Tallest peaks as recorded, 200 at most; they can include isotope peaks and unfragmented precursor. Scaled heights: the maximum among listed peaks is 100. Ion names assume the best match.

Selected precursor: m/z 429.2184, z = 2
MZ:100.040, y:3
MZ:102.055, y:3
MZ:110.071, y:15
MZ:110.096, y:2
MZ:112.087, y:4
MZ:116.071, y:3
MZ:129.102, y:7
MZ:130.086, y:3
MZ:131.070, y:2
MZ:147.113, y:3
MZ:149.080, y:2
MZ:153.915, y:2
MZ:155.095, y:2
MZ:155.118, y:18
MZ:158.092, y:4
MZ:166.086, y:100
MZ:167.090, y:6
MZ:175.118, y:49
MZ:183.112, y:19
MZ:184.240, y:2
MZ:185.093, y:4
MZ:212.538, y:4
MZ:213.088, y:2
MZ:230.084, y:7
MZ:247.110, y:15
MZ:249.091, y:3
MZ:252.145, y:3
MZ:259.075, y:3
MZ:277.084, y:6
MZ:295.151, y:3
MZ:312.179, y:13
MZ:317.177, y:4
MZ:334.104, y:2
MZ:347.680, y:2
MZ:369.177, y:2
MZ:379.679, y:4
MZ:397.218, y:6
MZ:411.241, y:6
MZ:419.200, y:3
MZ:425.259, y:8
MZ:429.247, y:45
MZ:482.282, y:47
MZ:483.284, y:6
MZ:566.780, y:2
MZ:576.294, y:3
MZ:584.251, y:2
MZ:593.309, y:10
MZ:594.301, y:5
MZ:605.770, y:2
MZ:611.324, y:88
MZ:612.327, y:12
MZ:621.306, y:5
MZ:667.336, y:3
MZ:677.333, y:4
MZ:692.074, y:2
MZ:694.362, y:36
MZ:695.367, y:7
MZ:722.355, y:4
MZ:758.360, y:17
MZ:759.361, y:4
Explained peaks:
175.118,y1 +R
312.179,y2 +H
425.259,y3 +L
482.282,y4 +G
611.324,y5 +E
758.360,y6 +M(ox)
379.679,y6++
247.110,b2 +VM(ox)
158.092,y1-NH3
295.151,y2-NH3
593.309,y5-H2O
594.301,y5-NH3
694.362,y6-CH4SO
183.112,b2-CH4SO
369.177,b4-CH4SO
397.218,parent-CH4SO++
249.091,int M(ox)E-CO
259.075,int M(ox)E-H2O
277.084,int M(ox)E
334.104,int M(ox)EG
102.055,Imm-E
110.071,Imm-H
112.087,Imm-R-NH3
483.284,y4 isotope
612.327,y5 isotope
695.367,y6-CH4SO isotope
759.361,y6 isotope
Leading candidate: VM(ox)EGLHR, near certain, 99%
Mods: oxidation on M2
Calculated mass: 856.4225 Da
Protein match: UDP-glucose:glycoprotein glucosyltransferase 1 (UGGT1, Q9NYU2)
Residues: 420-426
Taxon: Homo sapiens
Stretches of unproven order: none

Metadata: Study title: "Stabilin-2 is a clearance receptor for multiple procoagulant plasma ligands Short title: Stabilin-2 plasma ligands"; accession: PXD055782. Biological source: Homo sapiens. Enzyme used for proteolysis: trypsin. Mass spectrometer: Q Exactive. Fragmentation method: HCD.